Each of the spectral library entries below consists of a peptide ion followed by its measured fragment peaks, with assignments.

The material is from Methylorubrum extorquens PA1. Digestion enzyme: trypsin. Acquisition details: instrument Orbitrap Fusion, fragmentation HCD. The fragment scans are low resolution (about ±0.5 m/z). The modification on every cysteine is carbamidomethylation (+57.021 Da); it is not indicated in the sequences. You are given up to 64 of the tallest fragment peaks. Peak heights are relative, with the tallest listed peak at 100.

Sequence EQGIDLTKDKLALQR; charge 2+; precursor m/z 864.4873
    159.1 = 4%
    175.3 = 9% = y1
    188.1 = 5%
    279.0 = 3%
    297.1 = 5% = b3-H2O
    298.1 = 3%
    305.2 = 3%
    316.7 = 3%
    358.1 = 4%
    392.1 = 3%
    416.2 = 5% = y3
    439.3 = 5%
    487.4 = 7% = y4
    488.3 = 7%
    521.0 = 3%
    532.4 = 4%
    543.4 = 4% = b5
    560.6 = 3%
    593.6 = 9% = y10²⁺
    631.9 = 5%
    638.0 = 7%
    659.4 = 4%
    662.4 = 6%
    684.6 = 4%
    706.5 = 5%
    710.9 = 3%
    717.5 = 3%
    728.6 = 4% = y6
    729.6 = 3%
    736.1 = 11% = y13²⁺
    746.5 = 6%
    748.2 = 4%
    760.0 = 3%
    770.6 = 3%
    785.7 = 5%
    791.4 = 7%
    800.3 = 11% = y14²⁺
    813.0 = 3%
    843.1 = 3%
    844.5 = 6%
    846.8 = 8%
    855.7 = 100% = p-H2O²⁺
    856.8 = 9%
    874.9 = 4%
    896.5 = 3%
    921.5 = 3%
    923.3 = 3%
    926.7 = 3%
    957.3 = 4%
    965.9 = 5%
    979.0 = 11%
    1000.4 = 3% = b9
    1021.9 = 5%
    1022.8 = 6%
    1024.4 = 4%
    1030.6 = 3%
    1035.4 = 3%
    1072.6 = 5% = y9
    1185.9 = 3% = y10
    1186.9 = 4%
    1224.4 = 8%
    1241.8 = 3% = b11
    1300.8 = 8% = y11
    1470.8 = 4% = y13
P(correct): 99%

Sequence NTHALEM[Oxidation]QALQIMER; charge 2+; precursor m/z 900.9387
    110.3 = 17% = H immonium
    129.2 = 13%
    175.2 = 33% = y1
    185.3 = 19%
    209.2 = 15%
    291.1 = 29%
    304.1 = 21% = y2
    309.1 = 17%
    317.1 = 16%
    335.1 = 14% = b3-H2O
    353.2 = 31% = b3
    407.1 = 22% = b4-NH3
    413.2 = 38%
    414.2 = 15%
    424.2 = 64% = b4
    435.2 = 23% = y3
    470.3 = 18%
    537.2 = 30% = b5
    548.2 = 25% = y4
    583.3 = 15%
    610.3 = 30%
    649.7 = 14%
    653.4 = 17%
    658.9 = 66%
    659.5 = 100%
    666.3 = 22% = b6
    676.4 = 17% = y5
    716.3 = 13%
    743.7 = 16%
    750.4 = 18%
    761.6 = 36%
    771.9 = 22%
    784.6 = 15% = y13-H2O²⁺
    786.8 = 13%
    789.6 = 34% = y6
    793.6 = 71% = y13²⁺
    794.5 = 15%
    814.4 = 16%
    818.5 = 22%
    829.3 = 23%
    844.0 = 16% = y14²⁺
    844.6 = 15%
    853.6 = 21%
    860.3 = 43% = y7
    861.1 = 15% = y7 isotope
    869.3 = 99%
    883.2 = 36%
    884.2 = 15%
    892.3 = 51% = p-H2O²⁺
    893.0 = 33%
    988.6 = 24% = y8
    1012.7 = 23% = b9
    1071.7 = 32%
    1125.6 = 15% = b10
    1135.4 = 31% = y9
    1187.5 = 15%
    1200.6 = 28%
    1219.7 = 16%
    1264.6 = 32% = y10
    1313.8 = 37%
    1377.7 = 38% = y11
    1384.9 = 25%
    1385.8 = 13%
    1448.9 = 37% = y12
P(correct): 99%

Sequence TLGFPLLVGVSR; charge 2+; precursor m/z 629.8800
    120.1 = 8% = F immonium
    129.2 = 4%
    147.1 = 4%
    175.2 = 4% = y1
    183.2 = 5%
    187.1 = 64% = a2
    211.1 = 9%
    213.5 = 3%
    215.1 = 32% = b2
    248.1 = 4%
    272.1 = 41% = b3
    317.2 = 6%
    324.3 = 4%
    329.0 = 4%
    345.1 = 3%
    356.6 = 3%
    373.2 = 6%
    391.2 = 28% = a4
    392.1 = 5%
    393.2 = 4%
    401.2 = 6%
    415.4 = 3%
    418.3 = 11% = y4
    419.3 = 5%
    420.7 = 21% = y8²⁺
    423.3 = 5%
    433.9 = 10%
    455.2 = 4%
    467.6 = 4%
    470.2 = 4%
    485.1 = 6%
    494.4 = 10% = y9²⁺
    517.3 = 7% = y5
    523.4 = 6%
    534.9 = 4%
    540.8 = 6%
    557.3 = 4%
    566.9 = 4%
    568.9 = 4%
    577.8 = 4%
    578.6 = 6%
    584.7 = 9%
    589.0 = 4%
    591.9 = 3%
    599.1 = 10%
    607.3 = 4%
    608.3 = 6%
    612.2 = 10%
    620.8 = 14% = p-H2O²⁺
    621.7 = 9%
    625.0 = 5%
    625.9 = 5%
    696.5 = 5%
    698.1 = 5%
    712.4 = 6%
    743.6 = 3% = y7
    745.6 = 7%
    757.4 = 5%
    840.6 = 100% = y8
    841.6 = 20%
    987.7 = 3% = y9
    1044.6 = 36% = y10
    1045.8 = 8% = y10 isotope
    1144.6 = 3%
P(correct): 99%